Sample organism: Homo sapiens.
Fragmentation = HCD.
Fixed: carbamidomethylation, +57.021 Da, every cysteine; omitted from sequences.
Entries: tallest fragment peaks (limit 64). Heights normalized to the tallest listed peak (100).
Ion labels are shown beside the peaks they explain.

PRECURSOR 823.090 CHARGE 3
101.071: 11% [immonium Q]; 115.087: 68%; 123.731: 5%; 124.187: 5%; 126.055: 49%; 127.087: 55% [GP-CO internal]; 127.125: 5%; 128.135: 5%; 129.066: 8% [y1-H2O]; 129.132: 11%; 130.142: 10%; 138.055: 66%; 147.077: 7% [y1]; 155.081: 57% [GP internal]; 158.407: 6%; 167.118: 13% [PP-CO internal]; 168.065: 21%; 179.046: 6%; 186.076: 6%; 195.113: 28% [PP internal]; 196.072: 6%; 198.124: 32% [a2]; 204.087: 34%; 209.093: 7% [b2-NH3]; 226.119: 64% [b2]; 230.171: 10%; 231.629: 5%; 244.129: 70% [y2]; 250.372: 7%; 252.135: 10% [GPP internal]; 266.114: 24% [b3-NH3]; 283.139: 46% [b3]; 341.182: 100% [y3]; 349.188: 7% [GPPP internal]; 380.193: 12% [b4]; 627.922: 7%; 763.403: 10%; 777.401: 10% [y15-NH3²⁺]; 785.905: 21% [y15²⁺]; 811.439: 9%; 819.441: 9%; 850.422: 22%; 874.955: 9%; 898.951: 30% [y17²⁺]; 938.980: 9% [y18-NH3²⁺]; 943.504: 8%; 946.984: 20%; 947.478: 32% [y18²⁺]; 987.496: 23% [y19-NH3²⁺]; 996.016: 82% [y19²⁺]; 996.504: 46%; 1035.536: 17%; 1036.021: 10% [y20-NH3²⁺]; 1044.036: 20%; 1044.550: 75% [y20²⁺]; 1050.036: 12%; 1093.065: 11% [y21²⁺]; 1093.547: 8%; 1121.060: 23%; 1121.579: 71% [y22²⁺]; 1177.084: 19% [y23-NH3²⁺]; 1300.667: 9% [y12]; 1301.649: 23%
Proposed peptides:
  PQGPPPPPQ(+0.98)GGRPPRPAQGQQPPQ: 65%
  PQGPPPPPQGGRPPRPAQ(+0.98)GQQPPQ: 10%
  PQGPPPPPQGGRPPRPAQGQ(+0.98)QPPQ: 10%
  PQGPPPPPQGGRPPRPAQGQQ(+0.98)PPQ: 10%
Organism: Homo sapiens; Precursor neutral mass: 2466.248 Da